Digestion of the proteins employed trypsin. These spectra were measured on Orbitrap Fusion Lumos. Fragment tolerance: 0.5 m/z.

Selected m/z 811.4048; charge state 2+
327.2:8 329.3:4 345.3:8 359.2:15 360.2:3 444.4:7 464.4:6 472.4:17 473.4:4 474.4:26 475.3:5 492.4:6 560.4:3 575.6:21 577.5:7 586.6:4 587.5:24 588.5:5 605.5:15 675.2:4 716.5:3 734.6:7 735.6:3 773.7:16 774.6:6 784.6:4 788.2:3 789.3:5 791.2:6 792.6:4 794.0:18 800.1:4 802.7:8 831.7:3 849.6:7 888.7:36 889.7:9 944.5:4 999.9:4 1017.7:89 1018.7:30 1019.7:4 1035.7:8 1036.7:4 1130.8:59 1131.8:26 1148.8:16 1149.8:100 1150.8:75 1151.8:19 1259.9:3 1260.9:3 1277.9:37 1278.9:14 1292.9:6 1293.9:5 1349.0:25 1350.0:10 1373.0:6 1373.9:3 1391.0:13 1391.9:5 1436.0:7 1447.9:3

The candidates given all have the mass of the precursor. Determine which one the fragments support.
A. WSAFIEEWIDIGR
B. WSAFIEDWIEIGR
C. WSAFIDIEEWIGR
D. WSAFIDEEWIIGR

B, peptide WSAFIEDWIEIGR. Matching the b and y ions to the spectrum gives 14 for A, 20 for B, 12 for C and 13 for D.

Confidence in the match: 0.99
Annotation:
773.7,y6
888.7,y7
1017.7,y8
1130.8,y9
1277.9,y10
1349.0,y11
675.2,y11++
1436.0,y12
492.4,b4
605.5,b5
734.6,b6
849.6,b7
1035.7,b8
1148.8,b9
1391.0,b11
1447.9,b12
716.5,b6-H2O
831.7,b7-H2O
1373.0,b11-H2O
464.4,a4
577.5,a5
345.3,b3 or y3
474.4,y4 or b4-H2O
587.5,y5 or b5-H2O
802.7,precursor-H2O++
735.6,b6 isotope
774.6,y6 isotope
889.7,y7 isotope
1018.7,y8 isotope
1036.7,b8 isotope
1131.8,y9 isotope
1278.9,y10 isotope
1350.0,y11 isotope
1373.9,b11-H2O isotope
1391.9,b11 isotope